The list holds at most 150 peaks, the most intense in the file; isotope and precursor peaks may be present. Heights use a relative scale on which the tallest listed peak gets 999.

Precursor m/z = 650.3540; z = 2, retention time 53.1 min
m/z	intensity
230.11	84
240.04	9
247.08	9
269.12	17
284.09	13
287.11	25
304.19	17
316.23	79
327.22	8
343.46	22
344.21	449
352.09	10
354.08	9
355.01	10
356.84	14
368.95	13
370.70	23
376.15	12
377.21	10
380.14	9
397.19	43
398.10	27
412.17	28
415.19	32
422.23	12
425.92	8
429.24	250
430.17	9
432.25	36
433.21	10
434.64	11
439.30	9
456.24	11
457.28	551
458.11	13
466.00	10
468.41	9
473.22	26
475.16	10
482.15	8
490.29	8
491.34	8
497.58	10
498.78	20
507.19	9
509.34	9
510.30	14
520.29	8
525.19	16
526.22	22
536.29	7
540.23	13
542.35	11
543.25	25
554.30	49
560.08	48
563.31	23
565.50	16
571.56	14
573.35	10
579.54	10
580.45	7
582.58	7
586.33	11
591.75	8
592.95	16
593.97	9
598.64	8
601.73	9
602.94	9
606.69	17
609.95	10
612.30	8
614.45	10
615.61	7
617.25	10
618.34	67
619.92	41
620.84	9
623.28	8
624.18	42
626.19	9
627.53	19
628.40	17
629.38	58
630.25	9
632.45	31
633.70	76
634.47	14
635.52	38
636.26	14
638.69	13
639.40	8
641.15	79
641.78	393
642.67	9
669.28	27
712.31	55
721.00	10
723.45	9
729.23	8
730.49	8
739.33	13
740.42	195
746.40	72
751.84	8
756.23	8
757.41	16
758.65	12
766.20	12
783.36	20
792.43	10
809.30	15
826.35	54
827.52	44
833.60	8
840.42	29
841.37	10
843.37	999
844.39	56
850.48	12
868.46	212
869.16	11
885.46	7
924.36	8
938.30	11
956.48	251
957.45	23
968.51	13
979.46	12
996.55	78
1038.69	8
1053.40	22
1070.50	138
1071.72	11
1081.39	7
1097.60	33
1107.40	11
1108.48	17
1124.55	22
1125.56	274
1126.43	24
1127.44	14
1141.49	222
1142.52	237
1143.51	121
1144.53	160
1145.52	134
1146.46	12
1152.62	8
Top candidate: (+229.16)-NLPWQQER
Confidence in the match: confident
Alternatives: nothing close
Formula: C55[13C]4H91N16[15N]O16 | Precursor mass error: +0.0 ppm | Matched intensity: 58% | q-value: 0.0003 | Source protein: Transport and Golgi organization protein 1 homolog (MIA3, Q5JRA6) | Protein positions: 654-661 | Precursor neutral mass: 1298.693 Da | Stretches of unproven order: none
Annotated peaks:
287.11 y2-17
316.23 a1
344.21 b1
415.19 y3-17
429.24 a2
432.25 y3
433.21 y3 M+1
457.28 b2
458.11 b2 M+1
543.25 y4-17
554.30 b3
641.78 p-18^2
740.42 b4
746.40 y5
826.35 y6-17
843.37 y6
844.39 y6 M+1
868.46 b5
956.48 y7
957.45 y7 M+1
996.55 b6
1097.60 a7
1125.56 b7
1126.43 b7 M+1

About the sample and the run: In terms of species, the sample is from Homo sapiens. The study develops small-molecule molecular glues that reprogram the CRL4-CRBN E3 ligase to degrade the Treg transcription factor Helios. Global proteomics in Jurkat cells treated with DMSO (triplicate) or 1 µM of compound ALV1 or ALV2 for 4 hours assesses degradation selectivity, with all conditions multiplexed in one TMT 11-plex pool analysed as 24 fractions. The sample: run type: fraction series; strain: Jurkat; material: cells; health: T-cell acute lymphoblastic leukemia cell line; time: 4 hours; tmt channels: vehicle (DMSO) x3, ALV1 1 µM, ALV2 1 µM; fraction: 5. Cleaved with trypsin. The measurements used Orbitrap Fusion Lumos as the mass spectrometer and CID for fragmentation. Fragments were measured at unit resolution, so match them within 0.5 m/z.